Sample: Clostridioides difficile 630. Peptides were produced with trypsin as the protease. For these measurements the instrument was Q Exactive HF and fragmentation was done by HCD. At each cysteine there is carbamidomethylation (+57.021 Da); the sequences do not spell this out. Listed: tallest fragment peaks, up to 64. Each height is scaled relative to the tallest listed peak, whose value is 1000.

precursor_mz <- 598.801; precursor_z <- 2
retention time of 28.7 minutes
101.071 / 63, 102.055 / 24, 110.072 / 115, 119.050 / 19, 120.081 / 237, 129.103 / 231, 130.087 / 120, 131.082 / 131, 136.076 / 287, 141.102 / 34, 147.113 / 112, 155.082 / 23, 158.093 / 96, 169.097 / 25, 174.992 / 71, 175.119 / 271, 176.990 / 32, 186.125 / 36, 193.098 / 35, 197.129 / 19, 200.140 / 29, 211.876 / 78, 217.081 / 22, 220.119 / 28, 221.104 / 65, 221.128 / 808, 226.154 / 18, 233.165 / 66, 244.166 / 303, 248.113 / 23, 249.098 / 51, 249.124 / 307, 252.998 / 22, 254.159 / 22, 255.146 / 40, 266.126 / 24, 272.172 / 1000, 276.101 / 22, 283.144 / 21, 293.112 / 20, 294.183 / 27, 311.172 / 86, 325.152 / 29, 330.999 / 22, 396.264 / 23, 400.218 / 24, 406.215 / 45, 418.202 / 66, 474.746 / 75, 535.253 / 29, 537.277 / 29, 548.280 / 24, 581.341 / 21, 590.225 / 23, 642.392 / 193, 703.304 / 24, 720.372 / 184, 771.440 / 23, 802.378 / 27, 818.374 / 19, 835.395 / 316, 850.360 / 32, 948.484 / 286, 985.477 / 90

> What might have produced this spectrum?
TFIN(deam)GKECVK [99%]

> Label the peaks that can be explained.
147.113 y1
406.215 y3
535.253 y4
720.372 y6
835.395 y7
418.202 y7++
948.484 y8
474.746 y8++
548.280 y9++
249.124 b2
129.103 y1-H2O
130.087 y1-NH3
818.374 y7-NH3
221.128 a2
102.055 Imm-E
120.081 Imm-F

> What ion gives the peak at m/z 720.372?
Ion y6 is the peak at m/z 720.372: the last 6 residues (GKECVK), charge 1+.

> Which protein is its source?
CRISPR-associated Cas3 family helicase (CD630_29780, Q184G8), residues 594 to 603.